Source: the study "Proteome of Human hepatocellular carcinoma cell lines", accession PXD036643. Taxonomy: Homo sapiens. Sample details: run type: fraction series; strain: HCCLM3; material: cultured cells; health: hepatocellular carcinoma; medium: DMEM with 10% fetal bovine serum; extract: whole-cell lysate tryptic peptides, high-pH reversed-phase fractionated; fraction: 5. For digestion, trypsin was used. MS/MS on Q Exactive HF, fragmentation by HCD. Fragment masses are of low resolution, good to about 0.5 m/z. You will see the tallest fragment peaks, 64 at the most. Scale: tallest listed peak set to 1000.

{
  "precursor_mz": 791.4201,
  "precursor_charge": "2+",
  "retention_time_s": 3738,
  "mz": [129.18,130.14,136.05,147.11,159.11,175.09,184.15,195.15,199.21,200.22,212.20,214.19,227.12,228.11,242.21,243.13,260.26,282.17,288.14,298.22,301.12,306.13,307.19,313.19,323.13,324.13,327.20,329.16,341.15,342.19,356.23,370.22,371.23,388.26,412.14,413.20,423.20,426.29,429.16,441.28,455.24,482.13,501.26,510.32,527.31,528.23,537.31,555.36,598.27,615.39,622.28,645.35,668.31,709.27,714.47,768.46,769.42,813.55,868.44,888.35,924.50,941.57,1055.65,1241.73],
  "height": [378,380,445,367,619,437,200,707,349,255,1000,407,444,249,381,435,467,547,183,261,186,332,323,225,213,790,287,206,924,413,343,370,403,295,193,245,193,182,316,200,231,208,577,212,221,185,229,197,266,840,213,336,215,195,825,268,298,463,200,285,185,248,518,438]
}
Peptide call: NPEWNQVVNLQIK (prob. 99%)
Modified residues: none | Chemical formula: C71H112N20O21 | Monoisotopic mass: 1580.8311 Da | Precursor error: -3.4 ppm | Protein's organism: Homo sapiens | Measured neutral mass: 1580.826 Da | Termini: one end was not made by the enzyme | Order taken from the database: N1-P2
Fragment ions:
147.11,y1+
260.26,y2+
388.26,y3+
501.26,y4+
615.39,y5+
714.47,y6+
813.55,y7+
941.57,y8+
1055.65,y9+
1241.73,y10+
212.20,b2+
341.15,b3+
527.31,b4+
769.42,b6+
868.44,b7+
129.18,y1-H2O+
242.21,y2-H2O+
370.22,y3-H2O+
924.50,y8-NH3+
195.15,b2-NH3+
323.13,b3-H2O+
324.13,b3-NH3+
510.32,b4-NH3+
184.15,a2+
313.19,a3+
159.11,immonium W